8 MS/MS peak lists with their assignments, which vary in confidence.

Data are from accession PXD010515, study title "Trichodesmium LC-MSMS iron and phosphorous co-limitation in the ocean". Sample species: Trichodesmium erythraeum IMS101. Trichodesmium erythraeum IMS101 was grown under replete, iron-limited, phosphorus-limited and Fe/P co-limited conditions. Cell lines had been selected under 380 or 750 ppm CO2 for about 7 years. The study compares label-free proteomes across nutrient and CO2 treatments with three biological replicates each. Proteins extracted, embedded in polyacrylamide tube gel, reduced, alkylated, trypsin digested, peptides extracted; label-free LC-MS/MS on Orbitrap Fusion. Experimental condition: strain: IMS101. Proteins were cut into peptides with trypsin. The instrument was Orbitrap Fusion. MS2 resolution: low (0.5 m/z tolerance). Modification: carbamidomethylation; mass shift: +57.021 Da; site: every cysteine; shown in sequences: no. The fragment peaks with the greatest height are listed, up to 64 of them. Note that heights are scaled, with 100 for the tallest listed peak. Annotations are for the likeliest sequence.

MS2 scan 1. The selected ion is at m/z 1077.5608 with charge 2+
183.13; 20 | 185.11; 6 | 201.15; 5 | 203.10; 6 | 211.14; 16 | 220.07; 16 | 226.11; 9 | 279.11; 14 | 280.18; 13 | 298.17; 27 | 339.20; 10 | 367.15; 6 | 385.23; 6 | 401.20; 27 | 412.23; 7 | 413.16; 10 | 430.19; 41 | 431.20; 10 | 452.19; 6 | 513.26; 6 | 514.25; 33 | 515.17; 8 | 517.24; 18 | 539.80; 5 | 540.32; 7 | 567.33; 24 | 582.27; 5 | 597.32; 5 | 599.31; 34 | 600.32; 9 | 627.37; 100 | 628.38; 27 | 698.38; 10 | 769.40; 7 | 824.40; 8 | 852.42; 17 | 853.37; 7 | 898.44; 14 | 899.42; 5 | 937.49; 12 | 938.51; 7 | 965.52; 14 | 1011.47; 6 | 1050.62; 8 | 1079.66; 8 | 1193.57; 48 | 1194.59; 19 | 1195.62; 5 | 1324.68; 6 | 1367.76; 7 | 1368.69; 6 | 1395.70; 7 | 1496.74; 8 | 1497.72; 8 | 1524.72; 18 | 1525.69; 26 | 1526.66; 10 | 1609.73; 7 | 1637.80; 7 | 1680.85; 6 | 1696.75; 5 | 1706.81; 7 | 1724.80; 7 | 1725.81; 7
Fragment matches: 627.37: b5 | 1193.57: b10 | 430.19: y4 | 599.31: a5 | 514.25: b4 | 628.38: b5 M+1 | 401.20: b3 | 1194.59: b10 M+1 | 517.24: y5 | 1524.72: b13 | 852.42: b7 | 220.07: y2 | 965.52: b8 | 937.49: a8 | 431.20: y4 M+1 | 413.16: y4-NH3 | 698.38: b12++ | 1050.62: a9 | 824.40: a7 | 515.17: b4 M+1 | 1496.74: a13 | 853.37: b7 M+1 | 1706.81: b15-H2O | 1724.80: b15 | 1367.76: a12 | 1637.80: b14 | 1395.70: b12 | 1725.81: b15 M+1 | 412.23: y4-H2O | 1011.47: b18++ | 203.10: y2-NH3 | 1324.68: b11 | 539.80: b9++ | 597.32: b10++
Rank 1: REDLIPQILDMAEISPISN (0.99)
Modifications: none
Mass error: +1.5 ppm
Intensity explained: 66%
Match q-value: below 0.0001
Protein match: Methylenetetrahydrofolate reductase (Tery_4692, Q10VR8)

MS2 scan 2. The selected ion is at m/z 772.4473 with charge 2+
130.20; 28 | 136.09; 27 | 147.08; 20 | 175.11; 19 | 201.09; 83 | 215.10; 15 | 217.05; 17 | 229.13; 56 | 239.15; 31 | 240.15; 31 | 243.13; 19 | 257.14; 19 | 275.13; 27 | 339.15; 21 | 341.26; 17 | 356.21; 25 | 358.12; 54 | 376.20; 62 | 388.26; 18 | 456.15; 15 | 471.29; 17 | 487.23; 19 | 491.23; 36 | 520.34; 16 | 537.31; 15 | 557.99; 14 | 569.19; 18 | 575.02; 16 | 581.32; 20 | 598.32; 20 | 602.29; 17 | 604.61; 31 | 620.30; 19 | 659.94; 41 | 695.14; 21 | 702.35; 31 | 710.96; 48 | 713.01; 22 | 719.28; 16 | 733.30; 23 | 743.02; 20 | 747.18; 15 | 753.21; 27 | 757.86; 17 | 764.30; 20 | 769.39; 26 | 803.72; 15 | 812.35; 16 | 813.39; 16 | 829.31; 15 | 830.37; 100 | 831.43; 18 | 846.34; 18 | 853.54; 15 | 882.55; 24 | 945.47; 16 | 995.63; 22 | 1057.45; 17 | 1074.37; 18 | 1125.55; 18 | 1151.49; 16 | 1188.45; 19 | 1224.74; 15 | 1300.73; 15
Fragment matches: 229.13: a2 | 239.15: b2-H2O | 275.13: y2 | 356.21: b3 | 339.15: b3-NH3 | 147.08: y1 | 581.32: b5-NH3 | 598.32: b5 | 1188.45: y10 | 257.14: b2 | 487.23: y4 | 388.26: y3 | 1057.45: b9
Rank 1: QKVELM[+15.9949]LAQVLQK (0.99)
Modifications: oxidation on M6
Mass error: -0.2 ppm
Intensity explained: 20%
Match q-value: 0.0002
Protein match: Methyltransferase type 12 (Tery_1776, Q114N9)

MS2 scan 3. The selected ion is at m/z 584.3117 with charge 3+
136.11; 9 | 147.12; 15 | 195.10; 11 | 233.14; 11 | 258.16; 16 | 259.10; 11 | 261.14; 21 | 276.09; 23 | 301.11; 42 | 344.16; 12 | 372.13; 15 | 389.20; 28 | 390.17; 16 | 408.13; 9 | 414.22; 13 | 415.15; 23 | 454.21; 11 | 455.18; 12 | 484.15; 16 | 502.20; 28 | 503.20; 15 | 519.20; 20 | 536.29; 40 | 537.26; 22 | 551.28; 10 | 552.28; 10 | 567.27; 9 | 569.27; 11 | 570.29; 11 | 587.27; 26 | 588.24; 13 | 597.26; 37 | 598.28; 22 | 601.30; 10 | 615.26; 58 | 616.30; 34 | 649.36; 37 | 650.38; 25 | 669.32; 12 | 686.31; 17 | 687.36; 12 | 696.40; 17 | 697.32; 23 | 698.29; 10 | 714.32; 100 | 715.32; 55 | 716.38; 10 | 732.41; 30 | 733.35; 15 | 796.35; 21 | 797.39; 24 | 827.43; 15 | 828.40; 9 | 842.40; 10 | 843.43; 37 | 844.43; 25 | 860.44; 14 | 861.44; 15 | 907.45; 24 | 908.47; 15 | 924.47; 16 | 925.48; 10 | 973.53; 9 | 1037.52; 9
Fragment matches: 714.32: b6 | 615.26: b5 | 715.32: b6 M+1 | 301.11: b2 | 536.29: y4 | 649.36: y5 | 597.26: b5-H2O | 502.20: b4 | 389.20: y3 | 587.27: a5 | 907.45: y7-NH3 | 276.09: y2 | 415.15: b3 | 697.32: b6-NH3 | 796.35: y6 | 519.20: y8++ or y4-NH3 | 686.31: a6 | 924.47: y7 | 484.15: b4-H2O | 258.16: y2-H2O | 147.12: y1 | 827.43: b7 | 908.47: y7-NH3 M+1 | 414.22: b7++ | 669.32: y11++ | 569.27: y9++ | 195.10: y3++ | 925.48: y7 M+1 | 698.29: b6-NH3 M+1 | 1037.52: y8 | 828.40: b7 M+1
Rank 1: YHNSLVIQM[+15.9949]LFLEK (0.99)
Modifications: oxidation on M9
Mass error: +0.5 ppm
Intensity explained: 60%
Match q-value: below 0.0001
Protein match: O-methyltransferase, family 2 (Tery_3121, Q10ZS1)

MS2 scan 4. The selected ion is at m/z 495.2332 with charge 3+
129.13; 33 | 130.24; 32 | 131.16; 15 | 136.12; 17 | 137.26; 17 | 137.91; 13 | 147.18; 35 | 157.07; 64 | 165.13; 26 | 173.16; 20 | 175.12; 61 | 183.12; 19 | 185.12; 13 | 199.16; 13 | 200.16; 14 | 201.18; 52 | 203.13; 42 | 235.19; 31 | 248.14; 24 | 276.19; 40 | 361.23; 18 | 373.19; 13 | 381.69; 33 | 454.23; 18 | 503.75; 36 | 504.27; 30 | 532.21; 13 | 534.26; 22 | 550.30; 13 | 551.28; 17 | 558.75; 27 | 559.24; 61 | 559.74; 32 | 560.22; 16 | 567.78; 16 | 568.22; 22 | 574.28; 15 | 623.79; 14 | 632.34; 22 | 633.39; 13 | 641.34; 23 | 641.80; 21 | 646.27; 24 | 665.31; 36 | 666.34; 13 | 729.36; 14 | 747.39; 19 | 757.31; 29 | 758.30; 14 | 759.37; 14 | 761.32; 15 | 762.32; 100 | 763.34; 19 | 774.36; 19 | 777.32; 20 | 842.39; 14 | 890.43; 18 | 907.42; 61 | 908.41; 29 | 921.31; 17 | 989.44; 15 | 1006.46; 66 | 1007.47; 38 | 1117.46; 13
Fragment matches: 1006.46: y8 | 175.12: a2 | 907.42: y7 | 203.13: b2 | 1007.47: y8 M+1 | 503.75: y8++ | 147.18: y1 | 129.13: y1-H2O | 908.41: y7 M+1 | 248.14: y2 | 641.34: y10++ | 632.34: y5 | 747.39: y6 | 454.23: y7++ | 361.23: y3 | 890.43: y7-NH3 | 567.78: y9++ | 989.44: y8-NH3 | 729.36: y6-H2O | 185.12: b2-H2O
Rank 1: SDFQVCDRDLTK (0.99)
Modifications: only the fixed ones
Mass error: +0.3 ppm
Intensity explained: 36%
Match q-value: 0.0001
Protein match: 3'-5' exonuclease (Tery_1621, Q115C4)

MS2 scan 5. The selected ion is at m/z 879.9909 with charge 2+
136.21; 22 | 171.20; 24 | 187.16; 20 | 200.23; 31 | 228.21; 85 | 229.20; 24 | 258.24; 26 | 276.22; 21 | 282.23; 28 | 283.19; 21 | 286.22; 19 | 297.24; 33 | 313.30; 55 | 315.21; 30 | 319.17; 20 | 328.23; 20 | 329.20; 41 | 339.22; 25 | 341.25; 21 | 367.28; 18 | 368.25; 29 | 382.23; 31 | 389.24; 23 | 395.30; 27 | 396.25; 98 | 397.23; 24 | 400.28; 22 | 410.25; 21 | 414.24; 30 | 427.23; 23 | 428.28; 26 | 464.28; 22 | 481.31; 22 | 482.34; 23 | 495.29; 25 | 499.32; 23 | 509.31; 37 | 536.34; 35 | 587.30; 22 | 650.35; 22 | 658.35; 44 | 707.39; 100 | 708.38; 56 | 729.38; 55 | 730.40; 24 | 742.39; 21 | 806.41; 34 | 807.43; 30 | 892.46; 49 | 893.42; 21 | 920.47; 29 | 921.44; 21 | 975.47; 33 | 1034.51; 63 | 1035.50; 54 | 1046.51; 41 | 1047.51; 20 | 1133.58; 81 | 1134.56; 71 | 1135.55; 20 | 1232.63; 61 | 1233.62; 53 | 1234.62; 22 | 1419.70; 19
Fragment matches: 707.39: y6 | 228.21: b3 | 1133.58: y10 | 1134.56: y10 M+1 | 1034.51: y9 | 1232.63: y11 | 708.38: y6 M+1 | 1233.62: y11 M+1 | 509.31: b6-H2O | 536.34: y4 | 806.41: y7 | 200.23: a3 | 920.47: y8 | 428.28: b5 | 171.20: b2 | 499.32: a6 | 389.24: y3 | 400.28: a5 | 650.35: y5 | 410.25: b5-H2O | 341.25: b4 | 921.44: y8 M+1 | 276.22: y2
Rank 1: LGGLSVVVNNVGNFLEK (0.99)
Modifications: none
Mass error: -0.2 ppm
Intensity explained: 44%
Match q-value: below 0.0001
Protein match: Dihydropteridine reductase (Tery_0696, Q118E3)

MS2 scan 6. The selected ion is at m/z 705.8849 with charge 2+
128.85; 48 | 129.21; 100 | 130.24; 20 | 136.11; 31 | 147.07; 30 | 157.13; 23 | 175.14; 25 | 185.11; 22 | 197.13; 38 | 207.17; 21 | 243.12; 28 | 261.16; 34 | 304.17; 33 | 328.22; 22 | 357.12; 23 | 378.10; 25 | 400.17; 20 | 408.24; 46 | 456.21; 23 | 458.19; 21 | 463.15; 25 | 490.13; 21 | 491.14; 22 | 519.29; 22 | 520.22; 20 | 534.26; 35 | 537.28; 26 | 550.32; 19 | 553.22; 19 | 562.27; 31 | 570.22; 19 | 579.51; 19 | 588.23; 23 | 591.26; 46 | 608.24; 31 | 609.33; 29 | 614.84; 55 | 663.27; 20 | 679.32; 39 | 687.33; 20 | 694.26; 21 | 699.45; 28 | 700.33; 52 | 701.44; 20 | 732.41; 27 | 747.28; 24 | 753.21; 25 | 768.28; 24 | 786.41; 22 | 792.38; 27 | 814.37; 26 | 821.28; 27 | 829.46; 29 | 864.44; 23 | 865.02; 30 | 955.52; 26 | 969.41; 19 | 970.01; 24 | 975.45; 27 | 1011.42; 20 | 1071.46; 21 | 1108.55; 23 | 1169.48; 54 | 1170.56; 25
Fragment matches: 1169.48: y10 | 408.24: y3 | 591.26: y5-NH3 or a5 | 679.32: y6 | 261.16: y2 | 608.24: y5 | 136.11: Y immonium | 147.07: y1 | 243.12: y2-H2O | 732.41: b6 | 792.38: y7 | 537.28: y4 | 955.52: y8 | 1170.56: y10 M+1 | 456.21: b4 | 786.41: b7-NH3
Rank 1: KIVDYLAAEFNK (0.99)
Modifications: none
Mass error: -0.2 ppm
Intensity explained: 28%
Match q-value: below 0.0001
Protein match: Chaperone protein DnaK (dnaK, Q116E2)

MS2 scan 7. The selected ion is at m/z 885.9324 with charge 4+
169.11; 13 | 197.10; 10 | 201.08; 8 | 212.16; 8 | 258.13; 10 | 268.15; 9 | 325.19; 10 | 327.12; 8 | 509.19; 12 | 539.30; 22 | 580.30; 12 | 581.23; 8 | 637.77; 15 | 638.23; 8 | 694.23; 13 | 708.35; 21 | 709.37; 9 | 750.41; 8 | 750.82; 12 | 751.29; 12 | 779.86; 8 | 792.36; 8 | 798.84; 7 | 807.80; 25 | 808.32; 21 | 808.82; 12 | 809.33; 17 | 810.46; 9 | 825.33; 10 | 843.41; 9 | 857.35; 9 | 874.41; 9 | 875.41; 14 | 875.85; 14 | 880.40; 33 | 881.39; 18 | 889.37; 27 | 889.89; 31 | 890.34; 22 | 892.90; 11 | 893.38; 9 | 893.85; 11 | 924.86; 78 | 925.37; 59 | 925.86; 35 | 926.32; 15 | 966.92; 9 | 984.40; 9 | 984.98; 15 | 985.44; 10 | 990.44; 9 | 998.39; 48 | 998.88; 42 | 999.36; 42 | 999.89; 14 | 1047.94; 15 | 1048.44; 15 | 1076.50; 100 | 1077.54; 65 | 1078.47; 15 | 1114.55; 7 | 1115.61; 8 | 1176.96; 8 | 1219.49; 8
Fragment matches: 1076.50: y11 | 924.86: b18++ | 998.39: b19++ | 880.40: y9 | 889.89: b17++ | 807.80: b16++ | 708.35: y7 | 881.39: y9 M+1 | 1048.44: b20++ | 637.77: b12++ | 694.23: b13++ | 580.30: y5 | 750.82: b14++ | 509.19: y4 | 709.37: y7 M+1 | 1176.96: b23++ | 792.36: y8-NH3 | 798.84: b16-H2O++
Rank 1: GGSMHM[+15.9949]FSATHNLLGGYAFVAEGIPVATGAAFQSK (0.55); GGSM[+15.9949]HMFSATHNLLGGYAFVAEGIPVATGAAFQSK (0.35)
Protein match: Pyruvate dehydrogenase E1 component subunit alpha (pdhA, Q10UV4)

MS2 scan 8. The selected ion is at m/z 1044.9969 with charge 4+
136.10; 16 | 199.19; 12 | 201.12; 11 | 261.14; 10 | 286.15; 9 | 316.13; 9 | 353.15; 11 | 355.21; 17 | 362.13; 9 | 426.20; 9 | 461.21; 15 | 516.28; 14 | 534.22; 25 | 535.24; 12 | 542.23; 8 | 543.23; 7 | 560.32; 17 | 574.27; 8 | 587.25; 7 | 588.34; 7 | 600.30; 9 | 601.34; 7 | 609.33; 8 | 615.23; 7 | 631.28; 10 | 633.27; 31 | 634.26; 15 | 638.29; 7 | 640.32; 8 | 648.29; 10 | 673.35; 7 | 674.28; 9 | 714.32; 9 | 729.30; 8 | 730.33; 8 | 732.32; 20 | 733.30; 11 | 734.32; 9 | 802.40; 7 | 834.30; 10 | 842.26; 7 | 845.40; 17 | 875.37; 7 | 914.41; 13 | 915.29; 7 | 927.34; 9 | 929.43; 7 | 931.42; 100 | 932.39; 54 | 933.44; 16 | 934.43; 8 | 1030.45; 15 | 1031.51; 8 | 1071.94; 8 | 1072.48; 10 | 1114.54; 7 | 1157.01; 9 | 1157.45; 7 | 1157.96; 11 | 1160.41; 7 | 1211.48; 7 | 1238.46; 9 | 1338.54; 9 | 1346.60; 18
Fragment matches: 931.42: y8 | 932.39: y8 M+1 | 633.27: b6 | 534.22: y5 or b5 | 732.32: b7 | 1346.60: y12 | 845.40: b8 | 136.10: Y immonium | 634.26: b6 M+1 | 1030.45: y9 | 914.41: y8-NH3 | 353.15: b4-H2O | 733.30: b7 M+1 | 834.30: y7 | 261.14: y2 | 648.29: y6 | 631.28: y6-NH3 | 1157.01: y21++ | 1238.46: y22++ | 714.32: b7-H2O | 1338.54: y24++ | 730.33: y13++ | 1071.94: y19++ | 915.29: y8-NH3 M+1 | 929.43: y16++ | 615.23: b6-H2O
Rank 1: GDPTYVVIEGEQTLAEYGLNAVCTHLGCVVPWNGSENK (0.90)
Modifications: only the fixed ones
Mass error: +0.4 ppm
Intensity explained: 56%
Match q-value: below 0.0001
Protein match: Cytochrome b6-f complex iron-sulfur subunit (petC, Q114L6)